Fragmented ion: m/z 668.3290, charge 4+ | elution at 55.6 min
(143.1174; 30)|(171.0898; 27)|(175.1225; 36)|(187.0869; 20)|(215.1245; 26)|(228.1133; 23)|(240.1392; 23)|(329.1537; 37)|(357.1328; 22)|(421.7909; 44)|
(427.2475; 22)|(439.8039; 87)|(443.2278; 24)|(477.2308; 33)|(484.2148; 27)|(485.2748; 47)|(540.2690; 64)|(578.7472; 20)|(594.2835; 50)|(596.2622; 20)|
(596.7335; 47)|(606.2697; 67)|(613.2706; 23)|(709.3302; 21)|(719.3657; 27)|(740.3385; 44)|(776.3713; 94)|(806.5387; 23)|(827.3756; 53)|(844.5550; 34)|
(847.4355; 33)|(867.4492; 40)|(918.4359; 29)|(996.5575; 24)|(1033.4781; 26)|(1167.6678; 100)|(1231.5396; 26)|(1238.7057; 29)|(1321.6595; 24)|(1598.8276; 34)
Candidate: RRNETINILGATSGDTGSSAEYAMR, probability 0.90
Modifications: none
Error: +1.6 ppm
Bonds covered: 7 of 24
Protein: Threonine synthase (thrC, P23669)
Peak assignments: 427.2475 (b3) | 540.2690 (y4) | 740.3385 (y6) | 827.3756 (y7) | 867.4492 (b7-NH3) | 1167.6678 (b10) | 1238.7057 (b11) | 1598.8276 (b15)
Probable second peptide in the scan: TPNGNQMNLDAAGIEMNGR [z=3] - 484.2148 (b5) | 606.2697 (y5) | 776.3713 (y7) | 1033.4781 (y10)

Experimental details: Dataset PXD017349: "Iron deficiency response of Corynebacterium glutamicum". This one is from Corynebacterium glutamicum ATCC 13032. Protease used: trypsin. Instrument of acquisition: TripleTOF 6600.